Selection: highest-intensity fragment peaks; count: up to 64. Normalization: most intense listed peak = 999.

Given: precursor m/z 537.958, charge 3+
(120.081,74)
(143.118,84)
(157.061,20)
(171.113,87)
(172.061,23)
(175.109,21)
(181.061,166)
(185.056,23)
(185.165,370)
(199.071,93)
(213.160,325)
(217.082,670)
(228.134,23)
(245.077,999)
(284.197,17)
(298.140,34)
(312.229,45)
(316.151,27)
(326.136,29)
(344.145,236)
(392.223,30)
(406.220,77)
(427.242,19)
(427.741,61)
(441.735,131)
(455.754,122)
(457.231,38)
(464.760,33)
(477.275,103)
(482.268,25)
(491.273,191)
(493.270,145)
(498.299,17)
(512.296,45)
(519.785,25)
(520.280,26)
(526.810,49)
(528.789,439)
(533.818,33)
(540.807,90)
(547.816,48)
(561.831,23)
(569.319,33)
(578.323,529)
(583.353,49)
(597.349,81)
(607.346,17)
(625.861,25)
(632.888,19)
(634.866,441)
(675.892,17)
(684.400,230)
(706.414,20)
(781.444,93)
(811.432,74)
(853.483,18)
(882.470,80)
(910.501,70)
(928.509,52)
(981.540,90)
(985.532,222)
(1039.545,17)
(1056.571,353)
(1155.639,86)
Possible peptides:
1. DEVLVAGFGRKGHAVG (confidence 99%)
Elemental formula: C71H114N22O21; Calculated monoisotopic mass: 1610.8529 Da; Explained intensity: 74%; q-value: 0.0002; From protein: Small ribosomal subunit protein uS12 (LOC113494599, A0A7E5VKI7); Location: 98-113; Residues whose order the peaks leave open: D1-E2, G9-A14, V15-G16
Annotation: 175.109: y2, 781.444: y8, 928.509: y9, 464.760: y9^2+, 985.532: y10, 493.270: y10^2+, 1056.571: y11, 528.789: y11^2+, 1155.639: y12, 578.323: y12^2+, 634.866: y13^2+, 684.400: y14^2+, 245.077: b2, 344.145: b3, 457.231: b4, 228.134: y3-H2O, 1039.545: y11-NH3, 520.280: y11-NH3^2+, 675.892: y14-NH3^2+, 326.136: b3-H2O, 217.082: a2, 316.151: a3, 143.118: int(VA-CO), 171.113: int(VA), 185.165: int(VL-CO), 213.160: int(VL), 284.197: int(LVA), 312.229: int(VLV), 120.081: immonium F

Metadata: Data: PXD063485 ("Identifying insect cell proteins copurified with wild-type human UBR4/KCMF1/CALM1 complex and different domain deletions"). Sampled organism(s): Trichoplusia ni. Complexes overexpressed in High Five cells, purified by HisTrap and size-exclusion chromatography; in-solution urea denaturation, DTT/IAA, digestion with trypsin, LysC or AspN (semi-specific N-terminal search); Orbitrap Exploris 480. Experimental condition: strain: High Five cells; material: purified recombinant human UBR4/KCMF1/CALM1 complex with copurified insect proteins; extract: HisTrap affinity and size-exclusion purification. Enzyme: Asp-N. These are HCD spectra acquired on Orbitrap Exploris 480.